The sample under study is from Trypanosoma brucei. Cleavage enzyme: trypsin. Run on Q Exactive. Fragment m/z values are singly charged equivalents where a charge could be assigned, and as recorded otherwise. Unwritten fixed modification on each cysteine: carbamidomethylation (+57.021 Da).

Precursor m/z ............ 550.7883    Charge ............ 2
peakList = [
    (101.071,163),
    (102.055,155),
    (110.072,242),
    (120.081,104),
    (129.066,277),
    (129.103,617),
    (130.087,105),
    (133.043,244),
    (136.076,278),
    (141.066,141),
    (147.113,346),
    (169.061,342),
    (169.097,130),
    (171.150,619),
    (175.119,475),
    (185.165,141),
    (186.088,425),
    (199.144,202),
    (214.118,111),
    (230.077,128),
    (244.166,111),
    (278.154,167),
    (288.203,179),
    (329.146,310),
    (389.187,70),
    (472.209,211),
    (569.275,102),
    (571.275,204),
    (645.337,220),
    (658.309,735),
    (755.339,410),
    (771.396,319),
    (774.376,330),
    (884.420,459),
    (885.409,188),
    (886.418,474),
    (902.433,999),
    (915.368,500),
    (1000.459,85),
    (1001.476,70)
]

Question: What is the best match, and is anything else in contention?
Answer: VVQENNELR 99%

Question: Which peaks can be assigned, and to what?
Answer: 101.071 (imm Q), 102.055 (imm E), 171.150 (a(2)+), 175.119 (y(1)+), 199.144 (b(2)+), 288.203 (y(2)+), 645.337 (y(5)+), 774.376 (y(6)+), 884.420 (y(7)-H2O+), 885.409 (y(7)-NH3+), 902.433 (y(7)+)